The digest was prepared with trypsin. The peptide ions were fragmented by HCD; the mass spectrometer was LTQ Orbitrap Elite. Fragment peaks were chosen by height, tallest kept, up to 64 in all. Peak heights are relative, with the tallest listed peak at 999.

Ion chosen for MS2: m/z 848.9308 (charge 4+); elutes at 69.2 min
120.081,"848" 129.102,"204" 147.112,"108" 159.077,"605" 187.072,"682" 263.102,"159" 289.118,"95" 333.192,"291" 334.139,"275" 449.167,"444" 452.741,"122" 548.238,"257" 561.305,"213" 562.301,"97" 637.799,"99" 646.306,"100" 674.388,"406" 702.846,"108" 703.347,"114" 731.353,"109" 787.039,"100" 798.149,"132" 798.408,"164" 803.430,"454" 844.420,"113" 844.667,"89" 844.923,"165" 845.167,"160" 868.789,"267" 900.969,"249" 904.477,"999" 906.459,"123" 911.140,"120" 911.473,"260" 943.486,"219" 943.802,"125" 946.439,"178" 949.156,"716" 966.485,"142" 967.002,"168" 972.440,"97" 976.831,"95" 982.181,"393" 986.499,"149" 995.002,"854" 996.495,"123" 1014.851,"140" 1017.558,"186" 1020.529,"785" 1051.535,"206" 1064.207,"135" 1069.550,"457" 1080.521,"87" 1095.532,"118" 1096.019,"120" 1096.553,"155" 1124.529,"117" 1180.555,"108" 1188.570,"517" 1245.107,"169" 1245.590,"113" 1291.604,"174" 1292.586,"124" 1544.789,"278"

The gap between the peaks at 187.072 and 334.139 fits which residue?
The interval measures 147.067 and matches phenylalanine (F), residue mass 147.068.

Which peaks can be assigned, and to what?
* 147.112 = y1 +K
* 333.192 = y2 +W
* 561.305 = y4 +DI
* 674.388 = y5 +L
* 803.430 = y6 +E
* 904.477 = y7 +T
* 452.741 = y7++
* 1017.558 = y8 +L
* 1544.789 = y13
* 900.969 = y16++ +GAK
* 966.485 = y17++ +M
* 995.002 = y18++ +G
* 1051.535 = y19++ +L
* 911.140 = y24+++
* 949.156 = y25+++ +N
* 982.181 = y26+++ +V
* 1020.529 = y27+++ +D
* 1069.550 = y28+++ +F
* 187.072 = b2 +DA
* 334.139 = b3 +F
* 449.167 = b4 +D
* 548.238 = b5 +V
* 946.439 = b8 +NQR
* 1291.604 = b11 +PTF
* 646.306 = b11++
* 702.846 = b12++ +L
* 731.353 = b13++ +G
* 1080.521 = b20++
* 1188.570 = b22++ +SE
* 1245.107 = b23++ +L
* 129.102 = y1-H2O
* 986.499 = y18-NH3++
* 637.799 = b11-NH3++
* 159.077 = a2
* 844.420 = prec-H2O++++
* 844.667 = prec-NH3++++
* 263.102 = int FD
* 120.081 = F immonium
* 703.347 = b12++ 13C
* 844.923 = prec-NH3++++ 13C
* 845.167 = prec-NH3++++ 13C2
* 911.473 = y24+++ 13C

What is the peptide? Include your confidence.
- DAFDVNQRPTFLGMGAKPVDSELTELDIWK 90%

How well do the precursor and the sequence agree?
The calculated m/z comes out at 848.9262, for an error of +5.4 ppm.

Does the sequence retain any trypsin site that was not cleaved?
Missed cleavages: none.

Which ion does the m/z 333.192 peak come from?
The ion observed at m/z 333.192 is y2. It represents the last 2 residues (WK), charge 1+.

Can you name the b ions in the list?
b2, b3, b4, b5, b8, b11, b12, b13, b20, b22 and b23.